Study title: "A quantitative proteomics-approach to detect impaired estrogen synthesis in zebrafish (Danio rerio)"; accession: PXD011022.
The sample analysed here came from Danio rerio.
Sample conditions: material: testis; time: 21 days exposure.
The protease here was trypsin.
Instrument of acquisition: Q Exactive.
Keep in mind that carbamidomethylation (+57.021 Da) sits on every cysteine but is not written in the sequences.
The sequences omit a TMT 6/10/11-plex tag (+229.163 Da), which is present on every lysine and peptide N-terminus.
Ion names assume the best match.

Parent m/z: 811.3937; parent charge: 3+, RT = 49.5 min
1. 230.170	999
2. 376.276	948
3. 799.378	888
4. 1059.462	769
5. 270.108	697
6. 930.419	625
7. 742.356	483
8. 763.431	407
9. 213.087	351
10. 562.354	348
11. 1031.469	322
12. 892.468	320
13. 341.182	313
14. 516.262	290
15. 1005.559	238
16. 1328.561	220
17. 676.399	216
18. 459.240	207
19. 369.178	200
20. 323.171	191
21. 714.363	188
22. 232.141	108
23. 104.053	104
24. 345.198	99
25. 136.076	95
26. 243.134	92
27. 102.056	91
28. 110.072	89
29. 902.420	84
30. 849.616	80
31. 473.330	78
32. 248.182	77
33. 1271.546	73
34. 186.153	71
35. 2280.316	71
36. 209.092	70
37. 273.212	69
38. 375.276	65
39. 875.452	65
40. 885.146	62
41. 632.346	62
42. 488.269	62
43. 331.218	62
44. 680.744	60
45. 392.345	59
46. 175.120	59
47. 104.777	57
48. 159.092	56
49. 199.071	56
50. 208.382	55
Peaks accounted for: y1 = 376.276, y2 = 562.354, y3 = 676.399, y4 = 763.431, y5 = 892.468, y6 = 1005.559, b1 = 345.198, b2 = 459.240, b3 = 516.262, b5 = 742.356, b6 = 799.378, b7 = 930.419, b8 = 1059.462, b10 = 1271.546, b11 = 1328.561, y5-17 = 875.452, a3 = 488.269, a5 = 714.363, a7 = 902.420, a8 = 1031.469, internal PD = 213.087, internal IE = 243.134, internal PDG = 270.108, internal PDGV = 369.178, immonium E = 102.056, immonium M = 104.053, immonium W = 159.092, intact tag = 230.170
ID: DNGPEGMEPDGVIESNWK (0.99)
Mass error: -5.7 ppm; Intensity explained: 83%; Taxon: Danio rerio; Precursor neutral mass: 2431.159 Da; Stretches of unproven order: P4-E5, P9-D10